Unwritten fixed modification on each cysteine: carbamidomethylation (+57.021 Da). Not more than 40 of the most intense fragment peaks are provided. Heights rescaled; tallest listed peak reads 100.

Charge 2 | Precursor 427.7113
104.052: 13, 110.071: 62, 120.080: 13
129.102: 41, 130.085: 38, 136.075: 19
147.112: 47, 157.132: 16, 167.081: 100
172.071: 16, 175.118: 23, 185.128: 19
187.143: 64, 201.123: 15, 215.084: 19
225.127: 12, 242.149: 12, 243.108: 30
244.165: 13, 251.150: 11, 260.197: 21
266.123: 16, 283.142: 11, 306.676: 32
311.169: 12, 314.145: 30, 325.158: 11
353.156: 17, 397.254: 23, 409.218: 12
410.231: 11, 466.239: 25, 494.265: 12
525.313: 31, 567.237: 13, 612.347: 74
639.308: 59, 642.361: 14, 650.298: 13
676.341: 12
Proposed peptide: [-17.0265]-QMSGAHIK
Certainty: 0.99
Modifications: cyclisation to pyroglutamate on the N-terminus | Precursor error: -4.2 ppm | Explained intensity: 42% | Bonds covered: 5 of 7 | Source protein: Poly(rC)-binding protein 4 (PCBP4, P57723) | Residues: 269-276 | Residues the ladder does not order: Q1-M2, G4-A5
Interpreted peaks: 147.112 is y1 +K, 260.197 is y2 +I, 397.254 is y3 +H, 525.313 is y5 +GA, 612.347 is y6 +S, 306.676 is y6^2, 129.102 is y1-H2O, 130.085 is y1-NH3, 215.084 is a2, 266.123 is int GAH, 353.156 is int SGAH, 104.052 is imm M, 110.071 is imm H

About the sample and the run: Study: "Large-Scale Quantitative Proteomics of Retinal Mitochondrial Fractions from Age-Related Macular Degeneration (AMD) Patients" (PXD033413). The sample under study is from Homo sapiens. Sample conditions: material: retinal pigment epithelium, organelle-enriched fraction; clinical group: no AMD (Minnesota Grading System stage 1). Peptides were produced with trypsin as the protease. The measurements were made on Orbitrap Fusion Lumos.